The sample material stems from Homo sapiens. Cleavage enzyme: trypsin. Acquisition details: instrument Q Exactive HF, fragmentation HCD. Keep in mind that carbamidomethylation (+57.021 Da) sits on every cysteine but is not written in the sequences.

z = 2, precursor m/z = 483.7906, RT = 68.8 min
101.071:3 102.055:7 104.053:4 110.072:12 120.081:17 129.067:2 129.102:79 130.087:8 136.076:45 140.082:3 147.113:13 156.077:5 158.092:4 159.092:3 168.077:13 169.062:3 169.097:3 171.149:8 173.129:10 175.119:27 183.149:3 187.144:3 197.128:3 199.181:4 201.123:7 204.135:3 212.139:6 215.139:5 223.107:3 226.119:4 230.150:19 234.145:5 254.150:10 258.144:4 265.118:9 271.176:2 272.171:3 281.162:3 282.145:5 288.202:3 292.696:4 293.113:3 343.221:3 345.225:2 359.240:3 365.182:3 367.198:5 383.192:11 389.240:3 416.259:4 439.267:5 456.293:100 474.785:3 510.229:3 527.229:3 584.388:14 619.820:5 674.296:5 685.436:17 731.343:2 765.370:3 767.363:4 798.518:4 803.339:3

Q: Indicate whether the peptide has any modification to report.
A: Nope.

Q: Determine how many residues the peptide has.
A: 9 residues.

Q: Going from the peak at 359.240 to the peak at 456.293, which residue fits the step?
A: The distance between the peaks is 97.053, which fits the residue mass of proline (P), 97.053.

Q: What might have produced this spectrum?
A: {"DLPGKPLAR": "95%"}

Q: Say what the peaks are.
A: y4 = 456.29, y1 = 175.12, y5 = 584.39, b4 = 383.19, a2 = 201.12, y4-NH3 = 439.27, y5^2 = 292.70, y1-NH3 = 158.09, parent-H2O^2 = 474.79, y3 = 359.24, b4-H2O = 365.18

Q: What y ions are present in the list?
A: y1, y3, y4 and y5.

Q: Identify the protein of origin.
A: cGMP-dependent 3',5'-cyclic phosphodiesterase (PDE2A, O00408), residues 126 to 134.

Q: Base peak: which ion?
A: mz=456.293; ion=y4; description=the last 4 residues (PLAR), charge 1+